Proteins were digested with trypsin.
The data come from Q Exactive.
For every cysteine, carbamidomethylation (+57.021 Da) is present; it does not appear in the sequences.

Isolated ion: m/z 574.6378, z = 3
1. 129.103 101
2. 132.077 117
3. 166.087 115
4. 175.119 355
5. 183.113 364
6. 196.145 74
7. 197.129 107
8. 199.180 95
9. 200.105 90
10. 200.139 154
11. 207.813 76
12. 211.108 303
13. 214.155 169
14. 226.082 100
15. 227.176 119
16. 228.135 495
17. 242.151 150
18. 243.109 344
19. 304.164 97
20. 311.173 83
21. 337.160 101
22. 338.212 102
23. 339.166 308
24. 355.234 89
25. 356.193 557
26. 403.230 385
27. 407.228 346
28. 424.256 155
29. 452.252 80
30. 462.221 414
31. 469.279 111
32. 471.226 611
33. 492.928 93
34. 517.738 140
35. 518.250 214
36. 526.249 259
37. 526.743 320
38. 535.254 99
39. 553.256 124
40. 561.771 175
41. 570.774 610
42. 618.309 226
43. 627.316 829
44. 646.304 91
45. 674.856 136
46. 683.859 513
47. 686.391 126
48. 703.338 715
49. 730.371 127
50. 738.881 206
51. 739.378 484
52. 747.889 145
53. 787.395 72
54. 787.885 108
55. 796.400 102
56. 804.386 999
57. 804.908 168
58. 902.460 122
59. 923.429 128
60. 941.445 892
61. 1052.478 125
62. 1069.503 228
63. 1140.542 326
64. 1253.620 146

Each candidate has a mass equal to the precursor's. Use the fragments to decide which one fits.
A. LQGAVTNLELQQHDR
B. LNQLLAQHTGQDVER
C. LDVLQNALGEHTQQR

Option B.

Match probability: 99%
Peak annotations: 175.119 (y1), 199.180 (internal LL-CO), 200.105 (internal AQ), 200.139 (a2), 211.108 (b2-NH3), 214.155 (internal QL-CO), 227.176 (internal LL), 228.135 (b2), 242.151 (internal QL), 243.109 (internal NQ), 304.164 (y2), 337.160 (internal AQH), 339.166 (b3-NH3), 355.234 (internal QLL), 356.193 (b3), 403.230 (y3), 452.252 (b4-NH3), 462.221 (y8-H2O^2), 469.279 (b4), 471.226 (y8^2), 526.249 (y9-H2O^2), 526.743 (y9-NH3^2), 535.254 (y9^2), 561.771 (y10-H2O^2), 570.774 (y10^2), 618.309 (y11-H2O^2), 627.316 (y11^2), 674.856 (y12-H2O^2), 683.859 (y12^2), 703.338 (y6), 738.881 (y13-H2O^2), 739.378 (y13-NH3^2), 747.889 (y13^2), 796.400 (y14-NH3^2), 804.386 (y7), 804.908 (y14^2), 923.429 (y8-H2O), 941.445 (y8), 1052.478 (y9-NH3), 1069.503 (y9), 1140.542 (y10), 1253.620 (y11)